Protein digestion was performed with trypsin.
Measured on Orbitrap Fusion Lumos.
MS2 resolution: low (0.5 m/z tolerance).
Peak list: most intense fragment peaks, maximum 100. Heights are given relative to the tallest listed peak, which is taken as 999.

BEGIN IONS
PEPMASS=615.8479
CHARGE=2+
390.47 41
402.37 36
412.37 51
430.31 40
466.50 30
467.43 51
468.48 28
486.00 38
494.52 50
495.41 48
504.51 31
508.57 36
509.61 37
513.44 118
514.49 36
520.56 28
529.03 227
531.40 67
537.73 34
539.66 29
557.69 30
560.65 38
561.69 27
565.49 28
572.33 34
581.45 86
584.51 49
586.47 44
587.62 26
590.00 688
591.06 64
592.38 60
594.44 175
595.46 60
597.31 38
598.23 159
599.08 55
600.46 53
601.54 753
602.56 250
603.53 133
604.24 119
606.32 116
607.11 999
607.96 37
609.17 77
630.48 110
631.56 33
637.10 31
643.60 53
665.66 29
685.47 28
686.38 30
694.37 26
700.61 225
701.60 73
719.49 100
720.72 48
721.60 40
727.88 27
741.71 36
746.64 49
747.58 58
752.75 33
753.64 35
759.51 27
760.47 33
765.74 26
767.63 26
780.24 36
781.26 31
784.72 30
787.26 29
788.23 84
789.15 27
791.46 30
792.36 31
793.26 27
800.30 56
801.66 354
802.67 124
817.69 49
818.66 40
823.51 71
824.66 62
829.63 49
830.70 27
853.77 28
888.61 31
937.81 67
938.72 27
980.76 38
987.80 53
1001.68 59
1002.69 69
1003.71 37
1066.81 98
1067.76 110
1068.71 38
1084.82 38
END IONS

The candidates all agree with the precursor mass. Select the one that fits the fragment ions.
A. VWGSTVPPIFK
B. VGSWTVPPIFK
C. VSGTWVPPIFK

VGSWTVPPIFK, option B. Matched b and y ion counts: 11 for A, 13 for B and 10 for C.

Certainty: 0.99
Peak labels:
a4 402.37
b4-H2O 412.37
b4 430.31
y4 504.51
b5-H2O 513.44
b5-H2O M+1 514.49
y9-H2O²⁺ 529.03
b5 531.40
y5-NH3 584.51
y5 601.54
y5 M+1 602.56
prec-H2O²⁺ 607.11
b6 630.48
b6 M+1 631.56
y6 700.61
y6 M+1 701.60
y7 801.66
y7 M+1 802.67
y8 987.80
b10-H2O 1066.81
b10 1084.82